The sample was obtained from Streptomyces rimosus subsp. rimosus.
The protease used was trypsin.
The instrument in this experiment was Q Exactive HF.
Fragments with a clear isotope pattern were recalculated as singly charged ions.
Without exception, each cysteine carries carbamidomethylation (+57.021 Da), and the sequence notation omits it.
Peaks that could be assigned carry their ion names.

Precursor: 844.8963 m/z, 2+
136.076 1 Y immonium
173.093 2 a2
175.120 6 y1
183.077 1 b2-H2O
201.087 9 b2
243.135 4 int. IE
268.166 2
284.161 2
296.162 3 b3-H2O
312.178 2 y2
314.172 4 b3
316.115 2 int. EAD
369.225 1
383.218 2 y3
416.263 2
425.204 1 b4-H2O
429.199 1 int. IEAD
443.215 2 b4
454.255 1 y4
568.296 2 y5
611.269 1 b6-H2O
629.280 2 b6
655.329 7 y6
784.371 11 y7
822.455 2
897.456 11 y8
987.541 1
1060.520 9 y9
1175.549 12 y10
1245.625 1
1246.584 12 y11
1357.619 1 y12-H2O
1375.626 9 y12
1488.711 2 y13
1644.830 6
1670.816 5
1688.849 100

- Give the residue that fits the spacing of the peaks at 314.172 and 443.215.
  The gap equals 129.043 and corresponds to glutamate (E), which has a residue mass of 129.043.

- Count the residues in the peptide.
  15 amino acid residues.

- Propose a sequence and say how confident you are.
  EAIEADYLESNAAHR, probability 99%

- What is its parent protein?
  Protein tyrosine phosphatase (SRIMR7_05760, A0ABY3YUE2), residues 183 to 197.